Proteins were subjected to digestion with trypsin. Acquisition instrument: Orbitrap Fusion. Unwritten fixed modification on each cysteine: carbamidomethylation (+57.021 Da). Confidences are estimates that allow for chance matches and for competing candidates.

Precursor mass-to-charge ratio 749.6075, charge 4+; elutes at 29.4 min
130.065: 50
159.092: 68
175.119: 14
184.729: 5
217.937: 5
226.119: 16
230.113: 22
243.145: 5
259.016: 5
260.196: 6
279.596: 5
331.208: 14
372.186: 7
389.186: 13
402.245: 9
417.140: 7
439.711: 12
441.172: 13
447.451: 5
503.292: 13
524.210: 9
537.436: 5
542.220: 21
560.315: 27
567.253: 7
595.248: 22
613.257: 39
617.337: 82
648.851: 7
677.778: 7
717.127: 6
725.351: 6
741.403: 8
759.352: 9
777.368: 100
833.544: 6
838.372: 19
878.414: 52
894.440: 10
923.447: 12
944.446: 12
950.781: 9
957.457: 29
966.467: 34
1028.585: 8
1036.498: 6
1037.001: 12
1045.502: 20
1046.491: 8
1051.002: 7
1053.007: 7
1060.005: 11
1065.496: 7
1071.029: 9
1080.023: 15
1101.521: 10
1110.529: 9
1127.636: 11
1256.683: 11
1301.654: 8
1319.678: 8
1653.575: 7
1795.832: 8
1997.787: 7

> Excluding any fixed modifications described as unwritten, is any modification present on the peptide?
The answer is no.

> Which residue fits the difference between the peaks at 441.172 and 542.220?
The distance between the peaks is 101.048, which fits the residue mass of threonine (T), 101.048.

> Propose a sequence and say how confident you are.
SSEHTAPQPQLRPQTEGSWTCGGTAGVR [0.99]

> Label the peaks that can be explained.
{"imm(W)": 159.092, "y1": 175.119, "internal-PQ": 226.119, "internal-QT": 230.113, "y5-H2O++": 243.145, "y3": 331.208, "y8++": 389.186, "y4": 402.245, "y9++": 439.711, "b4": 441.172, "y5": 503.292, "b5-H2O": 524.210, "b5": 542.220, "y6": 560.315, "b6-H2O": 595.248, "b6": 613.257, "y7": 617.337, "y8-H2O": 759.352, "y8": 777.368, "b8": 838.372, "y9": 878.414, "b16++": 894.440, "b18-H2O++": 957.457, "b18++": 966.467, "y10-H2O": 1046.491, "b20-NH3++": 1101.521}

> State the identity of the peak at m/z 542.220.
The peak at m/z 542.220 belongs to b5, i.e. the first 5 residues (SSEHT), charge 1+.